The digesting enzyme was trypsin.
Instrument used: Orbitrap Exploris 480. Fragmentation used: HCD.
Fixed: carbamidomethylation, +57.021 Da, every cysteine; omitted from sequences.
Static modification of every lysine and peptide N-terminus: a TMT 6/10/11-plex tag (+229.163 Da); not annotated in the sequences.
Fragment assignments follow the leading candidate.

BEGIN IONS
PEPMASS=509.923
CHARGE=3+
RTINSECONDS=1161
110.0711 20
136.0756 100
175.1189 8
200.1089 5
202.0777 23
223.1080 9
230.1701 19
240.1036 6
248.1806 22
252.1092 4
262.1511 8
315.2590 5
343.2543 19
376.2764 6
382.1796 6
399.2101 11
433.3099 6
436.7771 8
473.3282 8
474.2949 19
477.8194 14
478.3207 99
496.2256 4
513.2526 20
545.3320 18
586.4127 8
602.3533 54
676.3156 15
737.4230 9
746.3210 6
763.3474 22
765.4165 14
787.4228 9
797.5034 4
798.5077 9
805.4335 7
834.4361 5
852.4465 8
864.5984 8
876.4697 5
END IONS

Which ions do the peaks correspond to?
y1 = 175.1189; y2 = 262.1511; y3 = 399.2101; y3++ = 200.1089; y4 = 513.2526; y5 = 676.3156; y6 = 763.3474; y6++ = 382.1796; b1 = 343.2543; b2 = 474.2949; b3 = 545.3320; b4 = 602.3533; b5 = 765.4165; b6 = 852.4465; y4-NH3 = 496.2256; y6-NH3 = 746.3210; b6-H2O = 834.4361; a1 = 315.2590; a5 = 737.4230; NH internal = 252.1092; immonium H = 110.0711; immonium Y = 136.0756; whole tag = 230.1701

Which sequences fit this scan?
#1 IMAGYSYNHSR | almost certain

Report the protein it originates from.
TonB-dependent siderophore receptor (EU348_10515, A0A411DMP3, Chryseobacterium indologenes), residues 695 to 705.

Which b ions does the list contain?
b1, b2, b3, b4, b5 and b6.

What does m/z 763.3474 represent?
What appears at m/z 763.3474 is y6, namely the last 6 residues (SYNHSR), charge 1+.

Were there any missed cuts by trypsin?
No, none.